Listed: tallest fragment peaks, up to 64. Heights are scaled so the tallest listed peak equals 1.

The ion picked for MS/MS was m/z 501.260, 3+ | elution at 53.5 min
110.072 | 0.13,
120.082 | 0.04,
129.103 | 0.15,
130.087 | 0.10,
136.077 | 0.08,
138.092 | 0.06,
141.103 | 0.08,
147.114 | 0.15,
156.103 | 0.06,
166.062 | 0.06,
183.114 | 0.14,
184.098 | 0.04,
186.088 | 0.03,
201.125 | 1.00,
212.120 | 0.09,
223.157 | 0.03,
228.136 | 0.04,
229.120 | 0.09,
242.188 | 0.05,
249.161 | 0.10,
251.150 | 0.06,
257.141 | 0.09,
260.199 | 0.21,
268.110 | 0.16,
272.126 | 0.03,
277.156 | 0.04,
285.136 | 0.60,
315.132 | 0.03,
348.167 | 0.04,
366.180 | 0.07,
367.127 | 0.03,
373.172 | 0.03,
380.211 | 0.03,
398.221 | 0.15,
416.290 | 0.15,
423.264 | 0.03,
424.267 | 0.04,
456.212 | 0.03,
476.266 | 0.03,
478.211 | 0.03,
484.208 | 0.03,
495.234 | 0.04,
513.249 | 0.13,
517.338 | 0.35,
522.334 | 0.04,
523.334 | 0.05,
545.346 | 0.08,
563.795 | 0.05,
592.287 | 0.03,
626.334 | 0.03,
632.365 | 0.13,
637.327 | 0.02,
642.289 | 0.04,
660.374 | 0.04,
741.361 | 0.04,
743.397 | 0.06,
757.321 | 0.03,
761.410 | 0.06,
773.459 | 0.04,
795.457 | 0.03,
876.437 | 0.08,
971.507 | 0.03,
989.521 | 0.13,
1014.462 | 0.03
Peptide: DLFHLDEN(deam)TGVIK 99%
Modified residues: deamidation on N8
Calculated monoisotopic mass: 1500.7460 Da
Residues the ladder does not order: D1-L2, G10-V11
Labelled peaks: 110.07: immonium H, 120.08: immonium F, 129.10: y1-H2O, 130.09: y1-NH3, 147.11: y1, 201.13: a2, 223.16: int. HL-CO, 229.12: b2, 242.19: y2-H2O, 251.15: int. HL, 257.14: int. FH-CO, 260.20: y2, 285.14: int. FH, 366.18: int. HLD, 373.17: int. N(deam)TGV, 398.22: int. LFH, 416.29: y4, 495.23: b4-H2O, 513.25: b4, 517.34: y5, 563.80: y10++, 626.33: b5, 632.37: y6, 637.33: y11++, 741.36: b6, 743.40: y7-H2O, 761.41: y7, 876.44: y8, 971.51: y9-H2O, 989.52: y9

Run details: Material from Homo sapiens was analysed. The proteins were cleaved with trypsin. Peptide fragmentation: HCD.